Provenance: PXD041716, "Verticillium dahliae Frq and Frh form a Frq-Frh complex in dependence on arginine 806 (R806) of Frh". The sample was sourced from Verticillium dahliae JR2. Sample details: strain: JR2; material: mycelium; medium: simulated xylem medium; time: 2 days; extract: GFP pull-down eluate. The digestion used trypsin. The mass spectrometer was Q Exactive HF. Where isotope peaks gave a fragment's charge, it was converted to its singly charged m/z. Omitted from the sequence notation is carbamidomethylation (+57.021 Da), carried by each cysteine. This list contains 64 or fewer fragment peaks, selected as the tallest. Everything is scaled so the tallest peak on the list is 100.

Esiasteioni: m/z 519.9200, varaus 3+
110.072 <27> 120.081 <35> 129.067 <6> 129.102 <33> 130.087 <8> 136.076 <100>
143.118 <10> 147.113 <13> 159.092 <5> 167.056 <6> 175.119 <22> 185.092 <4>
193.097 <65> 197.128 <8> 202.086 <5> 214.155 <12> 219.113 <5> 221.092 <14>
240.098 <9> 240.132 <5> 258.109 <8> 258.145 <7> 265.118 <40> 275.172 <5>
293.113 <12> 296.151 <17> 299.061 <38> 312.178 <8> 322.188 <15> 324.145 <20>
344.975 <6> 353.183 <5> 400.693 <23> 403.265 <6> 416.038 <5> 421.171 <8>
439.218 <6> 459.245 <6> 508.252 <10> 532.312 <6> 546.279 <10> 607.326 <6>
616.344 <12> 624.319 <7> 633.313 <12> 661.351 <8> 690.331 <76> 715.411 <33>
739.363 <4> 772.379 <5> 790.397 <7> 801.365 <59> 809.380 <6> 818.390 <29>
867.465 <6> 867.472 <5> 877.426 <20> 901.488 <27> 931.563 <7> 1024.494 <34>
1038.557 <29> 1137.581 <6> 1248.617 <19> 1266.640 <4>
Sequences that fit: {"YEQIFSEEEKQK": "almost certain"}
Monoisotopic mass: 1556.7359 Da | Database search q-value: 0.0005 | Precursor neutral mass: 1556.738 Da | Residues whose order the peaks leave open: Y1-E2
Peak annotations: 136.076 -> immonium Y, 265.118 -> a2, 120.081 -> immonium F, 1024.494 -> y8, 129.102 -> y1-18, 877.426 -> y7, 1248.617 -> y10-17, 147.113 -> y1, 293.113 -> b2, 633.313 -> y10(2+), 661.351 -> y5, 421.171 -> b3, 130.087 -> y1-17, 624.319 -> y10-18(2+), 258.145 -> y2-17, 790.397 -> y6, 1137.581 -> y9, 403.265 -> y3, 439.218 -> y7(2+), 532.312 -> y4, 772.379 -> y6-18, 275.172 -> y2